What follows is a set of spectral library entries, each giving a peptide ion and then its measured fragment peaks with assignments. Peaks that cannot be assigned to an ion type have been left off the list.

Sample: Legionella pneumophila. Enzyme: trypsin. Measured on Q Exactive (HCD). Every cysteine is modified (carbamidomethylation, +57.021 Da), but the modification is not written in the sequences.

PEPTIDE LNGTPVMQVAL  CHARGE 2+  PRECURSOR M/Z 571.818
101.072; 31 [imm Q]
104.053; 64 [imm M]
132.102; 100 [y1]
185.129; 11 [y2-H2O]
200.140; 18 [a2]
203.139; 87 [y2]
228.135; 46 [b2]
284.197; 9 [y3-H2O]
285.156; 11 [b3]
359.175; 20 [internal-VMQ]
368.193; 14 [b4-H2O]
386.204; 15 [b4]
412.256; 11 [y4-H2O]
456.228; 38 [internal-PVMQ]
554.332; 9 [a6]
555.297; 24 [internal-PVMQV]
564.315; 14 [b6-H2O]
565.299; 11 [b6-NH3]
582.326; 38 [b6]
713.367; 11 [b7]
823.416; 34 [b8-H2O]
824.399; 9 [b8-NH3]
841.426; 31 [b8]
Posterior probability: 99%